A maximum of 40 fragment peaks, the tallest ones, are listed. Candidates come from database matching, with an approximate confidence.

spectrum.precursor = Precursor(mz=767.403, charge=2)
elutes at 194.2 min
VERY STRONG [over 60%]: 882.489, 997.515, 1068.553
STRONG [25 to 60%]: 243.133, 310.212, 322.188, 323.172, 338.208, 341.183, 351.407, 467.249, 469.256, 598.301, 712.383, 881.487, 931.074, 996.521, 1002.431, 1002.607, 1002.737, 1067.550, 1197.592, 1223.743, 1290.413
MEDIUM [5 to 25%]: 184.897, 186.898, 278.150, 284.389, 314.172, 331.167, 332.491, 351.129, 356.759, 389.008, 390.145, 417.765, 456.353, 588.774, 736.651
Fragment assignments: y2 +FR 322.19, y3 +F 469.26, y4 +E 598.30, y7 +GLL 881.49, y8 +D 996.52, y9 +A 1067.55, b3 +[-17.0265]-QLI 338.21, b4 +E 467.25, a3 310.21, internal IEA 314.17
Shortlist:
  [-17.0265]-QLIEADGLLEFFR (prob. 0.99)
PTMs: cyclisation to pyroglutamate on the N-terminus
Elemental formula: C72H108N16O21
Matched intensity: 28%
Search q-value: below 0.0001
From protein: Phosphoenolpyruvate carboxylase (ppc, Q8KBZ2)
Position in protein: 699-711
Species: Chlorobaculum tepidum
Neutral mass: 1532.791 Da

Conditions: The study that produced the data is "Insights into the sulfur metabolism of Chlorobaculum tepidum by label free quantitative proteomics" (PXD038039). Source organism: Chlorobaculum tepidum TLS. Sample details: material: whole cell lysate; time: 40 hours post incubation. Proteolysis was carried out with trypsin. Fragmentation method: HCD.